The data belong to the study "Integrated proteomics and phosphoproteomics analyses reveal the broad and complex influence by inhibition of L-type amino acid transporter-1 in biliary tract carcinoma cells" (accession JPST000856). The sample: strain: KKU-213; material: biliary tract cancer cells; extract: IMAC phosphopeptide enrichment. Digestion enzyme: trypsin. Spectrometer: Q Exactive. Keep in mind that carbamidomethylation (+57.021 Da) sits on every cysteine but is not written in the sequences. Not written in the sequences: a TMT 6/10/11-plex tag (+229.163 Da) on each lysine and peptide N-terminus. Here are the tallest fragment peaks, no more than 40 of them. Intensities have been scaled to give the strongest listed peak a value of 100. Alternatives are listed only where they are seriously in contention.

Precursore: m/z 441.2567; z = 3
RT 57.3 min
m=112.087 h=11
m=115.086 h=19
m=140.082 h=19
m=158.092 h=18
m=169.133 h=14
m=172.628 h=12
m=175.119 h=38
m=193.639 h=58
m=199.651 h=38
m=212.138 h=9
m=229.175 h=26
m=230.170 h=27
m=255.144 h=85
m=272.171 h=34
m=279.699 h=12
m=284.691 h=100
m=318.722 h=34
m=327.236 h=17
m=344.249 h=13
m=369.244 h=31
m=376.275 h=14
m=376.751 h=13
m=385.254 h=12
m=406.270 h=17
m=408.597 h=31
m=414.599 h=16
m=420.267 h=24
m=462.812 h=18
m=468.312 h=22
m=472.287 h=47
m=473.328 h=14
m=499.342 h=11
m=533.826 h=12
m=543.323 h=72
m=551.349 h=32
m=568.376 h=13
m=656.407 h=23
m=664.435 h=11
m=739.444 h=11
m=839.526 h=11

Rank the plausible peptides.
RVT(ph)IASLPR
Confidence: very high, 99%

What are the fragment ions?
284.691,b3-H3PO4++
255.144,y2-NH3
543.323,y5
193.639,b1++
472.287,y4
175.119,y1
272.171,y2
408.597,prec-H3PO4+++
230.170,tag ion
420.267,b6-H3PO4++
656.407,y6
468.312,b2-NH3
158.092,y1-NH3
376.751,b5-H3PO4++
568.376,b3-H3PO4
385.254,y3
739.444,y7-H3PO4
112.087,Imm-R-NH3
839.526,b6-H3PO4

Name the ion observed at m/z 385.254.
Ion y3 is the peak at m/z 385.254: the last 3 residues (LPR), charge 1+.

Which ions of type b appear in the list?
b1.

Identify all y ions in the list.
y1, y2, y3, y4, y5 and y6.

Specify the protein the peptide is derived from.
Inositol 1,4,5-triphosphate receptor associated 2 (IRAG2, Q12912), residues 373 to 381.